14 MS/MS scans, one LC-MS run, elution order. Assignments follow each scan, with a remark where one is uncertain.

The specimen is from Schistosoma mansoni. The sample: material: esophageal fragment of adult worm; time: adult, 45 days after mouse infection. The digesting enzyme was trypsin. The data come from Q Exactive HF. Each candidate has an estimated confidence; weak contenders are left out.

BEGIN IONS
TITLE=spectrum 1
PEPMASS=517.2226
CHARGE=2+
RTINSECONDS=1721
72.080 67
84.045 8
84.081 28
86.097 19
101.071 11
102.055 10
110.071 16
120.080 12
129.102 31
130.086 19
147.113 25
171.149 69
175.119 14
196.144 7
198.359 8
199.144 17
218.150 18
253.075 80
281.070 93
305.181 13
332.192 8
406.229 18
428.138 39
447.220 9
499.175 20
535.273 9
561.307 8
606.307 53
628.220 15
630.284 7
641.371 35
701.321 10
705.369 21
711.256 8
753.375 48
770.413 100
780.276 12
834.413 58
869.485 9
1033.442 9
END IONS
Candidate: C[Pyro-carbamidomethyl]HFAETSAK
Reliability: 0.75
Next best: -
Annotation: b2 281.070, a2 253.075, y6 606.307, y7 753.375, b3 428.138, y1-H2O 129.102, Imm-K-NH3 84.081, y1 147.113, b4 499.175, y1-NH3 130.086, y4 406.229, y2 218.150, Imm-H 110.071, b5 628.220, y3 305.181, Imm-F 120.080, Imm-E 102.055, y5 535.273, precursor 1033.442, Imm-E-H2O 84.045, b6-H2O 711.256

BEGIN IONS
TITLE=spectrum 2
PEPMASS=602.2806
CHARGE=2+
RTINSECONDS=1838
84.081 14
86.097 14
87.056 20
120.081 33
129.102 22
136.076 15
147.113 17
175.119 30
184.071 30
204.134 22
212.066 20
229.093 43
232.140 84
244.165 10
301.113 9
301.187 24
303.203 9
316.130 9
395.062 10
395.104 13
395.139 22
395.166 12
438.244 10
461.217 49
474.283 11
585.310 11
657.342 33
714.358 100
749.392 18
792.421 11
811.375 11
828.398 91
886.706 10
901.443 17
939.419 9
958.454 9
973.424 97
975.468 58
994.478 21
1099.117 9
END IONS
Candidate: NNFNGPVC[Carbamidomethyl]GPK
Reliability: 0.99
Next best: -
Formula: C51H78N16O16S; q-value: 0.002; Order not shown by the fragments: P6-V7
Annotation: y7 714.358, y8 828.398, y9 975.468, y4 461.217, b2 229.093, Imm-F 120.081, y6 657.342, y3 301.187, y1-H2O 129.102, b2-NH3 212.066, a1 87.056, y1 147.113, Imm-K-NH3 84.081, y8-NH3 811.375, y2 244.165, y9-NH3 958.454

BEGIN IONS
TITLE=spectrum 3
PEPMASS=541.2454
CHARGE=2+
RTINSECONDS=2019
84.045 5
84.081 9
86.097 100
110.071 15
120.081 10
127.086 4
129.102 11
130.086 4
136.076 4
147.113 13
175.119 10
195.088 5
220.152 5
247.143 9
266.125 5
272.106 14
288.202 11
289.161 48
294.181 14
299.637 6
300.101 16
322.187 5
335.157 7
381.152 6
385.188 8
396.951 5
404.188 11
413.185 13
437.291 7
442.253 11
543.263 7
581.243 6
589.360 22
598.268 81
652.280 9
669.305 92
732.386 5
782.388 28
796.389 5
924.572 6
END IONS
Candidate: C[Pyro-carbamidomethyl]GVLAGHDNR
Reliability: 0.70
Next best: -
Annotation: Imm-L/I 86.097, y6 669.305, y5 598.268, y2 289.161, y7 782.388, b3 300.101, Imm-H 110.071, a3 272.106, b4 413.185, y3 404.188, y1 175.119, y6-NH3 652.280, a4 385.188, y6^2 335.157, y5-NH3 581.243, y5^2 299.637, internal AGHD 381.152, internal AGH 266.125, internal GH 195.088

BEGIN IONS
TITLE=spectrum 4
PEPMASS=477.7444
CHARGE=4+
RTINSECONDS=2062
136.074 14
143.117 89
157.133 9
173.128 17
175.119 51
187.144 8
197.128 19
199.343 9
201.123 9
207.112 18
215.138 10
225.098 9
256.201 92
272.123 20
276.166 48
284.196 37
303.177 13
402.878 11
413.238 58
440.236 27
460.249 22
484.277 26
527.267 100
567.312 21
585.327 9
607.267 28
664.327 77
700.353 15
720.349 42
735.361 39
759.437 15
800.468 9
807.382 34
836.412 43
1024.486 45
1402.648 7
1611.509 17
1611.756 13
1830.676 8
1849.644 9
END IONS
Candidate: [Carbamidomethyl]-IIEATDAISTTAHSHQR
Reliability: 0.75
Next best: -
Annotation: y4 527.267, a2 256.201, a1 143.117, y5 664.327, b3 413.238, y1 175.119, y9 1024.486, y7 836.412, y6 735.361, b2 284.196, y3 440.236, b4 484.277, b5-H2O 567.312, internal IS-CO 173.128, b6 700.353, y2 303.177, b5 585.327, internal HS 225.098, internal IS 201.123

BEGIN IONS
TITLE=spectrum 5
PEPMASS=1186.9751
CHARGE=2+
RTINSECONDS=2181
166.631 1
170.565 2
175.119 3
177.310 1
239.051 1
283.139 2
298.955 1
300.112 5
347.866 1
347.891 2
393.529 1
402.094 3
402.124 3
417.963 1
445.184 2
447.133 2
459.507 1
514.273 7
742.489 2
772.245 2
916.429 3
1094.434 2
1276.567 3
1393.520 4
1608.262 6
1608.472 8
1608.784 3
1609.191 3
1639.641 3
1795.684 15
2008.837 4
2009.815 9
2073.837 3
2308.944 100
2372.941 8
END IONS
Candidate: C[Pyro-carbamidomethyl]RPGQYQC[Carbamidomethyl]SSGEC[Carbamidomethyl]IEQQM[Oxidation]R
Reliability: 0.35
Next best: -
Annotation: b15 1795.684, precursor 2372.941, y4-CH4SO 514.273, b2 300.112, b12 1393.520, y7-CH4SO 916.429, y1 175.119, y17 2073.837

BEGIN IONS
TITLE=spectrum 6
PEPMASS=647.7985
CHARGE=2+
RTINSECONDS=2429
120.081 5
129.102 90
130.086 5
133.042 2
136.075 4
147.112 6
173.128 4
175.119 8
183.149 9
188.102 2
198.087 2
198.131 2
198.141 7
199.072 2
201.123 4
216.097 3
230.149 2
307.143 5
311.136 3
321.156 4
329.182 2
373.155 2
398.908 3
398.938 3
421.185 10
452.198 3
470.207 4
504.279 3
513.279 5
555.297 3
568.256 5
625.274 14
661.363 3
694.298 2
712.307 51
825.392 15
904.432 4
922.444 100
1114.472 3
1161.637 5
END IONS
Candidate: C[Pyro-carbamidomethyl]TKPISGFGGC[Carbamidomethyl]K
Reliability: 0.70
Next best: -
Annotation: y9 922.444, y1-H2O 129.102, y7 712.307, y8 825.392, y6 625.274, y4 421.185, y1 147.112, y2 307.143, y5 568.256, Imm-F 120.081, y1-NH3 130.086, internal IS 201.123, b4 470.207, internal IS-CO 173.128, y9-H2O 904.432, b4-H2O 452.198, y7-H2O 694.298, Imm-C(cam) 133.042, b3 373.155, internal TK 230.149

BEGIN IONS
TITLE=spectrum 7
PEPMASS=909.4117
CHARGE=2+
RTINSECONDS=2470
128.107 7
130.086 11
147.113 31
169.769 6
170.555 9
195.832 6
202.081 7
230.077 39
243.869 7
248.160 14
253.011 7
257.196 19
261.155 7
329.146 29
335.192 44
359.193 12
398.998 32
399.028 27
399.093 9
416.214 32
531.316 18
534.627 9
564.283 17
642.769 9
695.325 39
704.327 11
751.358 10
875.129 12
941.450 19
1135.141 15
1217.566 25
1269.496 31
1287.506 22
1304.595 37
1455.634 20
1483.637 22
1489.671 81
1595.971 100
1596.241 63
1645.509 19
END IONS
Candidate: NDVGQSEFAETSPVSTK + a sodium ion in place of a proton (+21.982 Da) (site open)
Reliability: 0.90
Next best: -
Annotation: y14 1489.671, y3 335.192, b2 230.077, y12 1304.595, y1 147.113, b12-H2O 1269.496, b3 329.146, y11 1217.566, b14 1483.637, b12 1287.506, a14 1455.634, y9 941.450, y5 531.316, y2 248.160, y1-NH3 130.086, a2 202.081

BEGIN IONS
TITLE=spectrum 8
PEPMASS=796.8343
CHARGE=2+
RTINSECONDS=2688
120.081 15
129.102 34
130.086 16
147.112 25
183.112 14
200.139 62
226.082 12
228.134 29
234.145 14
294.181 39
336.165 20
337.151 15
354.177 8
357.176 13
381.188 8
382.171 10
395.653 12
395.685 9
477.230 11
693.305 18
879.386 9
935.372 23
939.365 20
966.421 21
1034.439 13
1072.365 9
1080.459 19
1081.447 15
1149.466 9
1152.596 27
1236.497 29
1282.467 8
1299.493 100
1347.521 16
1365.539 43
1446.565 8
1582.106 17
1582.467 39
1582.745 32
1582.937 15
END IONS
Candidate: NLESDVSGDTSGDFK with a sodium ion in place of a proton (+21.982 Da); the site is not settled
Reliability: 0.90
Next best: -
Source protein: Annexin (G4VI62)
Annotation: b13 1299.493, a2 200.139, y13 1365.539, y2 294.181, y1-H2O 129.102, y12 1236.497, b2 228.134, y1 147.112, y9 935.372, b9 939.365, y13-H2O 1347.521, y1-NH3 130.086, Imm-F 120.081, b3 357.176, y10 1034.439, y11 1149.466, b13-NH3 1282.467, b14 1446.565

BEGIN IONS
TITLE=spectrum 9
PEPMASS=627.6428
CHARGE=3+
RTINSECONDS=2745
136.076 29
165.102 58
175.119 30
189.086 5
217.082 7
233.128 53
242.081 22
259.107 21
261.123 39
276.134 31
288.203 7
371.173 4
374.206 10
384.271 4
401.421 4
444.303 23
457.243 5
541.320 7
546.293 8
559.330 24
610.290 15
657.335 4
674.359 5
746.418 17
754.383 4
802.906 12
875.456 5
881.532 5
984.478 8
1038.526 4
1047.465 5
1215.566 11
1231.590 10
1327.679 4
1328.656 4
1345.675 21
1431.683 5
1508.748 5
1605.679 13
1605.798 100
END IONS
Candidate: FQPYLTEAQEN[Deamidated]DLRR
Reliability: 0.98
Next best: -
Formula: C82H125N23O28; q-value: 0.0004; Source protein: Fructose-bisphosphate aldolase (P53442); Order not shown by the fragments: F1-Q2, L5-E10, L13-R14
Annotation: y13 1605.798, internal PY-CO 233.128, internal PY 261.123, b2 276.134, y1 175.119, Imm-Y 136.076, y4 559.330, y3 444.303, y11 1345.675, b2-NH3 259.107, y10-NH3 1215.566, internal PYL 374.206, y8-H2O 984.478, y4-H2O 541.320, y12 1508.748, y5 674.359, y11-NH3 1328.656, y5-NH3 657.335, y11-H2O 1327.679

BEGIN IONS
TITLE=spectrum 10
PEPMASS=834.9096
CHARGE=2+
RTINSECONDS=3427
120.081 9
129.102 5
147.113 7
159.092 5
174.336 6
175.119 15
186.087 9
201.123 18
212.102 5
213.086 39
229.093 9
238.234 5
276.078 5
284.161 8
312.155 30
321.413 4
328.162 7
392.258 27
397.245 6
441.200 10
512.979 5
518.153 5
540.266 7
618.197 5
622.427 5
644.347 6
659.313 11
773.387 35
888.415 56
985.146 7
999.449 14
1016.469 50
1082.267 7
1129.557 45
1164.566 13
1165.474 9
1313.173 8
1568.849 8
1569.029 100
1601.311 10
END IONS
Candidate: DLPDVIQN[Deamidated]ELNNQR
Reliability: 0.98
Next best: -
Formula: C69H113N21O27; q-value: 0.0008; Order not shown by the fragments: D1-D4, L10-Q13
Annotation: y7 888.415, y8 1016.469, y9 1129.557, internal PD 213.086, y6 773.387, internal PDV 312.155, a2 201.123, y1 175.119, y8-NH3 999.449, b4 441.200, internal NN 229.093, b5 540.266, y5 644.347

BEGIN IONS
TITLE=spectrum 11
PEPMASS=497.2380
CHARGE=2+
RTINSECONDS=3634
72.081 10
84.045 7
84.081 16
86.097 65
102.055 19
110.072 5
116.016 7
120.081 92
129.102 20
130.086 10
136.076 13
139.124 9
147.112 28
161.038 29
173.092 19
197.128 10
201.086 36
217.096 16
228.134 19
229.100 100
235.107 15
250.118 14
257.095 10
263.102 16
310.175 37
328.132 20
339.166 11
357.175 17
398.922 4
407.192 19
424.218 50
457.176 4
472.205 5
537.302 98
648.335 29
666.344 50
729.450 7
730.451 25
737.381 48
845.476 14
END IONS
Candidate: C[Pyro-carbamidomethyl]IAEINYK
Reliability: 0.75
Next best: -
Annotation: a2 229.100, y4 537.302, Imm-L/I 86.097, y5 666.344, y3 424.218, y6 737.381, y2 310.175, internal AE 201.086, y5-H2O 648.335, y1 147.112, b3 328.132, y1-H2O 129.102, internal IN 228.134, y3-NH3 407.192, internal AE-CO 173.092, Imm-E 102.055, internal EIN 357.175, Imm-K-NH3 84.081, Imm-Y 136.076, internal EIN-H2O 339.166, y1-NH3 130.086, b2 257.095, a1 116.016, Imm-E-H2O 84.045, b4 457.176

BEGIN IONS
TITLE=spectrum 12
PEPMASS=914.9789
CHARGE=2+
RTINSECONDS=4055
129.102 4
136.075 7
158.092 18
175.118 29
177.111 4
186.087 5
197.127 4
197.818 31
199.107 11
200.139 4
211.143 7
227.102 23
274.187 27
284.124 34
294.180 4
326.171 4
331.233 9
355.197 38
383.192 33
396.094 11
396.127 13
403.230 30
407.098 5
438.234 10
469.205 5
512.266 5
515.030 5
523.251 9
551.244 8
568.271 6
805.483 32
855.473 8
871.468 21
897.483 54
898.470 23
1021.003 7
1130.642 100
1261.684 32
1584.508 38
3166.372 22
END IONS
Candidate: [Carbamidomethyl]-GAPEGVMPVEPLTYLAK
Reliability: 0.30
Next best: -
Annotation: y10 1130.642, internal PEG 284.124, internal PEGV 383.192, y11 1261.684, y7 805.483, a2 158.092, y3 331.233, Imm-Y 136.075, b6 568.271, b5 469.205, b2 186.087, y1-H2O 129.102, internal PVE 326.171, y2-H2O 200.139

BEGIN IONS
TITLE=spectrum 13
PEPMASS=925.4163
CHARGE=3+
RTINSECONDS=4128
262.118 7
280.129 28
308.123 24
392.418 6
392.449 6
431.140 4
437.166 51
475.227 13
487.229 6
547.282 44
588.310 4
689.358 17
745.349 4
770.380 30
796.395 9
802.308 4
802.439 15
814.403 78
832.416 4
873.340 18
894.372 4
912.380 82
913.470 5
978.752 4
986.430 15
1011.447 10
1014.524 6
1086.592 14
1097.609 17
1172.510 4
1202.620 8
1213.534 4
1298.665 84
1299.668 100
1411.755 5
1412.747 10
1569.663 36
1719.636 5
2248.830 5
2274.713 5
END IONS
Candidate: IDEGEEEALGFGAATATTVPTS[Phospho]PTSSR
Reliability: 0.85
Next best: -
Formula: C113H181N30O49P; Order not shown by the fragments: I1-E7, G10-A16, P20-S22, P23-R27
Annotation: y8 912.380, y8-H3PO4 814.403, y5 547.282, b8 873.340, b9 986.430, y9 1011.447, internal GFG 262.118, y10-H3PO4 1014.524, y9-H3PO4 913.470, y11 1213.534, b11-H2O 1172.510, b7 802.308, y8-H2O 894.372, internal DEGE 431.140

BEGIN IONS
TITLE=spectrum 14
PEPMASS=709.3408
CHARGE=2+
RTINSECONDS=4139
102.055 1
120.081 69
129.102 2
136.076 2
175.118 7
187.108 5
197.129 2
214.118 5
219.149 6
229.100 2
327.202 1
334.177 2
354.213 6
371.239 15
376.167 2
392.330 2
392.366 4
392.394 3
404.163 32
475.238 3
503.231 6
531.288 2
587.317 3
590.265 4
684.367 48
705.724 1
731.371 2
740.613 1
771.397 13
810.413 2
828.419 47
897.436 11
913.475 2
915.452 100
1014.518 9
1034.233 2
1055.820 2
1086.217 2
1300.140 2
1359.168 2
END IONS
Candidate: C[Pyro-carbamidomethyl]IFVSGSPSEPVR
Reliability: 0.70
Next best: -
Annotation: y9 915.452, Imm-F 120.081, y6 684.367, y8 828.419, b3 404.163, y3 371.239, y7 771.397, y9-H2O 897.436, y10 1014.518, y1 175.118, y3-NH3 354.213, b4 503.231, internal VS 187.108, b5 590.265, y5 587.317, a4 475.238, y8-H2O 810.413, a3 376.167, internal PV 197.129, y6-NH3^2 334.177, a2 229.100, Imm-E 102.055